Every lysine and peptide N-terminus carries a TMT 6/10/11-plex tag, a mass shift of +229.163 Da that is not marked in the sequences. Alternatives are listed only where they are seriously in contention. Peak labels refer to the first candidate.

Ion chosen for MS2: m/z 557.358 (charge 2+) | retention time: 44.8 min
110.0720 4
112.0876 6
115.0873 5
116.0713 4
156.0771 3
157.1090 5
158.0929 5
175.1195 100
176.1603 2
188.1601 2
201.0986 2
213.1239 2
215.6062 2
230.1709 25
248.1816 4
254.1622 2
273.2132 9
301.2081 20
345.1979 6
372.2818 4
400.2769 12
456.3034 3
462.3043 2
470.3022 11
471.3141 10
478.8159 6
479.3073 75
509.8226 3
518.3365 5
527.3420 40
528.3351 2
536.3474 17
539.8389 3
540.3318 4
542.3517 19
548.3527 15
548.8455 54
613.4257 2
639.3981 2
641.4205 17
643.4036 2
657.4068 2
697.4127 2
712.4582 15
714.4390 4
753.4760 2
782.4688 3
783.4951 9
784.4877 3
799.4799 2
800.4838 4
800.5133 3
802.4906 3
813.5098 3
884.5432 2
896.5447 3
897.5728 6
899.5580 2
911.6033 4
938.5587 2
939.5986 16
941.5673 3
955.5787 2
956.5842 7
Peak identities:
175.12: y1
548.85: precursor-17^2+
230.17: cleaved tag
301.21: b1
542.35: b4
641.42: b5
939.60: b8
548.35: precursor-18^2+
712.46: b6
400.28: b2
470.30: b8^2+
471.31: b3
783.50: b7
273.21: a1
112.09: R-17 immonium
157.11: y1-18
158.09: y1-17
911.60: a8
714.44: y7
372.28: a2
813.51: y8
643.40: y6
697.41: y7-17
613.43: a5
Possible identities:
  AVAAVAARR (0.99)
Modified residues: only the fixed ones; Formula: C45[13C]4H89N16[15N]O12; Monoisotopic mass: 1112.6981 Da; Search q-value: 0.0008; Source protein: Neutral alpha-glucosidase AB (GANAB, Q14697); Position in protein: 3-11; Cleavage: one end was not made by the enzyme; Order taken from the database: none

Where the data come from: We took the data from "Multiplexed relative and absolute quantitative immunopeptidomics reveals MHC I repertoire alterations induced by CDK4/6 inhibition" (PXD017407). Species sampled: Homo sapiens. The study develops a quantitative immunopeptidomics platform that uses heavy isotope-coded peptide MHC standards and TMT multiplexing to measure MHC class I peptide repertoire changes. Melanoma cell lines were treated with the CDK4/6 inhibitor palbociclib (1 or 10 µM, 72 h) or DMSO, with three biological replicates per condition pooled into TMT 6-plex runs; interferon-gamma stimulation was also profiled. Sample details: strain: SK-MEL-28; material: cultured cells; extract: MHC class I immunoprecipitated peptides. Protease: trypsin. Fragmentation by HCD; spectra measured on Q Exactive HF.